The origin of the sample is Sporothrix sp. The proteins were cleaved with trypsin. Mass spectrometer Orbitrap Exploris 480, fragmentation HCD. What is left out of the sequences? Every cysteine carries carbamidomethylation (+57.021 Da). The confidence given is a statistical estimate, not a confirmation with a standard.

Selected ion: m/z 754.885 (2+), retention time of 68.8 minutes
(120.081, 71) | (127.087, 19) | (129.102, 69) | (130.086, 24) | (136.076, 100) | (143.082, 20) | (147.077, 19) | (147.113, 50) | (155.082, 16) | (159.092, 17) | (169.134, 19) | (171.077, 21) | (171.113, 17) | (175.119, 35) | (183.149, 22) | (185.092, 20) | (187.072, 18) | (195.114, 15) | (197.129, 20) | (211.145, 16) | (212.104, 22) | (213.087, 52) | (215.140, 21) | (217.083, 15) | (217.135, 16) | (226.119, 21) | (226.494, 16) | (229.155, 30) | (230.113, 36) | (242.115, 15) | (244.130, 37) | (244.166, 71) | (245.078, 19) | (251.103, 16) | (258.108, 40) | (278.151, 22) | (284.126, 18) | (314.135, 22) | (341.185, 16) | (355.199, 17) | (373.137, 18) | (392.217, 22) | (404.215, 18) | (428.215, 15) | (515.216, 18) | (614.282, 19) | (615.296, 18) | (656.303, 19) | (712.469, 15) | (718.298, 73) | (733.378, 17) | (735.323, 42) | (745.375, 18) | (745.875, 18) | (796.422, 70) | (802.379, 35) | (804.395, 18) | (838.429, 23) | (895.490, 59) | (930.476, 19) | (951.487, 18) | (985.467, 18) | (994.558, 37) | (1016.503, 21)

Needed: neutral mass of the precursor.
1507.755 Da, obtained as 2 × (m/z − 1.00728).

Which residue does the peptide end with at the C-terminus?
It is lysine (K).

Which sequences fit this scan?
AADEQVVGSFLGTSK (confidence 99%)

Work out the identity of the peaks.
ion	m/z
imm. F	120.081
y_1-H2O	129.102
y_1-NH3	130.086
b_2	143.082
y_1	147.113
int VGS-H2O	226.119
a_3	230.113
int VGS	244.130
b_3	258.108
int DEQ	373.137
y_4	392.217
b_5	515.216
b_6	614.282
prec-H2O^2+	745.875
y_8	796.422
y_9	895.490
y_10	994.558

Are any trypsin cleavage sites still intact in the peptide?
Zero missed sites.